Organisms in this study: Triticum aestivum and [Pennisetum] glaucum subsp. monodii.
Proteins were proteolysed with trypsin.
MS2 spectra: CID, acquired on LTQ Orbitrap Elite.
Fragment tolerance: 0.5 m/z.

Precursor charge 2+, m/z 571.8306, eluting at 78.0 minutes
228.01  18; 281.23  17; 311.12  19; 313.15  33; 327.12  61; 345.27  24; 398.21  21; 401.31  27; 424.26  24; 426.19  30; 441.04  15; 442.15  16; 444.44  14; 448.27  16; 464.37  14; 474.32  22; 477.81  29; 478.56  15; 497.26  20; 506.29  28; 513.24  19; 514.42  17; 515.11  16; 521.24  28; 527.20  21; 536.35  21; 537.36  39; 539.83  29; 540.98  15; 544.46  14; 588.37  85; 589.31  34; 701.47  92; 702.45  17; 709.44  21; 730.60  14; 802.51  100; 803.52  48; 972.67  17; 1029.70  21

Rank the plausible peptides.
IGGLTLNELGR
Estimated confidence: 99%

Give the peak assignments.
y3 at 345.27; b5-18 at 424.26; y4 at 474.32; b6-18 at 537.36; y5 at 588.37; y5+i at 589.31; y6 at 701.47; y6+i at 702.45; y7 at 802.51; y7+i at 803.52; y9 at 972.67; y10 at 1029.70